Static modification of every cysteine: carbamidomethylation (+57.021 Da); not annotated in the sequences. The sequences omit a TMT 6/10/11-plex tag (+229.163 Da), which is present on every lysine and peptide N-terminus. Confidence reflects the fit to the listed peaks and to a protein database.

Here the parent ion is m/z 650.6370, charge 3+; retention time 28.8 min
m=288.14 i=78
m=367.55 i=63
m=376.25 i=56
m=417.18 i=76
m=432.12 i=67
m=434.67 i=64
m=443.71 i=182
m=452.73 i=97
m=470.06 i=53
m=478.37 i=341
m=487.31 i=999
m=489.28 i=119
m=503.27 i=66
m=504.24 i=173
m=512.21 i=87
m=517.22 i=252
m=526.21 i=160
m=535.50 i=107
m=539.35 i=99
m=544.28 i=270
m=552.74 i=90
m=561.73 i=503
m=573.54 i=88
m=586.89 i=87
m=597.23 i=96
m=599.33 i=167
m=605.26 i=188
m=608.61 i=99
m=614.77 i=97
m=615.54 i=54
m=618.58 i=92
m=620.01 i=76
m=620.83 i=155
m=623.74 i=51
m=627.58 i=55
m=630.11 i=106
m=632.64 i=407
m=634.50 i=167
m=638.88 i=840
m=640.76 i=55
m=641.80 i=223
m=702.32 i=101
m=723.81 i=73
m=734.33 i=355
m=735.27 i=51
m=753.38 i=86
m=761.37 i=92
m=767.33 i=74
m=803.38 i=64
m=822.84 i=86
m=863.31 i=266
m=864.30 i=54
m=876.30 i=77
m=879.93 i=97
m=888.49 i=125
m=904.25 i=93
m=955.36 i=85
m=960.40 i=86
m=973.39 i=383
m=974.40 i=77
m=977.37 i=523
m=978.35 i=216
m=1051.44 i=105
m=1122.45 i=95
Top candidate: M(ox)DLEENPDEQSEIR
Match confidence: 0.99
Other possibilities: none
Molecular formula: C76[13C]4H129N20[15N]O33S
Calculated monoisotopic mass: 1948.8887 Da
Protein match: Zinc finger and BTB domain-containing protein 1 (ZBTB1, Q9Y2K1)
Residues whose order the peaks leave open: M1-L3, E9-Q10
Fragment ions: 487.31 y8²⁺, 977.37 b6, 973.39 y8, 734.33 b4, 478.37 y8-H2O²⁺, 544.28 y9²⁺, 863.31 b5, 978.35 b6 isotope, 605.26 b3, 504.24 y4, 888.49 b13²⁺, 608.61 y10²⁺, 761.37 y6, 822.84 b12-H2O²⁺, 960.40 b6-NH3, 955.36 y8-H2O, 288.14 y2, 974.40 y8 isotope, 876.30 y7, 417.18 y3, 767.33 b11²⁺, 723.81 b10²⁺, 432.12 b5²⁺, 864.30 b5 isotope, 735.27 b4 isotope

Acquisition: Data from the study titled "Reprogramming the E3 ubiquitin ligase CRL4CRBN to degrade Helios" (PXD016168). Derived from Homo sapiens. Sample details: run type: fraction series; strain: Jurkat; material: cells; health: T-cell acute lymphoblastic leukemia cell line; time: 4 hours; tmt channels: vehicle (DMSO) x3, ALV1 1 µM, ALV2 1 µM; fraction: 1. Cleavage enzyme: trypsin. Fragmentation: CID; instrument: Orbitrap Fusion Lumos. Fragments were measured at unit resolution, so match them within 0.5 m/z.